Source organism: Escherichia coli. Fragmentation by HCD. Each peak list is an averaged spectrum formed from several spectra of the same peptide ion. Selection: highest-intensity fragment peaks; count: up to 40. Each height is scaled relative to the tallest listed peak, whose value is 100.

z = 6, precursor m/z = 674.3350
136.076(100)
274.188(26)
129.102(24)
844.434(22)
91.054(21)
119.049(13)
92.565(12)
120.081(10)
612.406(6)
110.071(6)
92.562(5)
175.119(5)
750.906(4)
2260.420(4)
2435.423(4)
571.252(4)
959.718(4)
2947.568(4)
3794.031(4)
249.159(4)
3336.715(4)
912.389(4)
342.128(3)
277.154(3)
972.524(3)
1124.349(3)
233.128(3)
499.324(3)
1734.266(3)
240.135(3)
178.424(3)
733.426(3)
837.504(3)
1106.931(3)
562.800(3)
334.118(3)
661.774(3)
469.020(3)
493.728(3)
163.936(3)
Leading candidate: LKKEIPDEVHVDPYLCTYYYEINN(deam)QKPPFNDVR (0.30); alternatively LKKEIPDEVHVDPYLCTYYYEIN(deam)NQKPPFNDVR (0.30); alternatively something unlisted (0.40)
The peaks do not settle the modification site.
Fragment annotation, assuming the first:
- imm(H), 110.071
- imm(F), 120.081
- imm(Y), 136.076
- y1, 175.119
- internal YL-CO, 249.159
- y2, 274.188
- internal YL, 277.154
- internal PDE, 342.128
- b4, 499.324
- internal PPFND, 571.252
- b5, 612.406
- b13 2+, 750.906
- y7, 844.434
- y8, 972.524